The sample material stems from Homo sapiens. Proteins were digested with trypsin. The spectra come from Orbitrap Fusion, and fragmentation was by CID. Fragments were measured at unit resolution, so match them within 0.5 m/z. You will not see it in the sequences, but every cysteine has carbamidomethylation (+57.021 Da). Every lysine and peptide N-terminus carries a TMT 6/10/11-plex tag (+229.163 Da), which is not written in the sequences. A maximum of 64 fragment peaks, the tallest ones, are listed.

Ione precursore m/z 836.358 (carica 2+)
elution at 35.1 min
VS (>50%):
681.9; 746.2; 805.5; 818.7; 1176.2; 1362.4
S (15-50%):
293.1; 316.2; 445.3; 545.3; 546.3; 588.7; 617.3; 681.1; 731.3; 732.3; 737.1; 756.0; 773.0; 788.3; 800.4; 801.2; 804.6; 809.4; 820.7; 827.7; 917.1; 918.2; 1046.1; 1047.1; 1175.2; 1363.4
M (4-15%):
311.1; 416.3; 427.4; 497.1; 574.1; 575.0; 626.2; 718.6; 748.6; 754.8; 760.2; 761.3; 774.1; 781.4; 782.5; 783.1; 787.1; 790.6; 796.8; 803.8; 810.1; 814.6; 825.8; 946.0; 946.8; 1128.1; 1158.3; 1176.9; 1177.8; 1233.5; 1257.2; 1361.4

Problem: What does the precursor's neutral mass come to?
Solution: 1670.701 Da, which is the difference m/z − 1.00728 multiplied by 2.

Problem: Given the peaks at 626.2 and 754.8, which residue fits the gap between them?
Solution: The residue matching the gap of 128.6 is glutamate (E), residue mass 129.0.

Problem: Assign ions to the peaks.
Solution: {"497.1": "y4", "626.2": "y5 +E", "754.8": "y6 +E", "545.3": "b3 +SVE", "731.3": "b5 +GE", "788.3": "b6 +G", "917.1": "b7 +E", "1046.1": "b8 +E", "1175.2": "b9 +E", "1361.4": "b11 +GE", "574.1": "a4", "546.3": "b3 iso1"}

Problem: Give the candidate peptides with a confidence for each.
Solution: SVEGEGEEEGEEY (99%)

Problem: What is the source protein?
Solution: Tubulin alpha-1A chain (TUBA1A, Q71U36), residues 439 to 451 (shared; other genes: 1).

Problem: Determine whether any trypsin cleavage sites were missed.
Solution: None were missed.

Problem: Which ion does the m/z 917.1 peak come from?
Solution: It is b7 at m/z 917.1: the first 7 residues (SVEGEGE), charge 1+.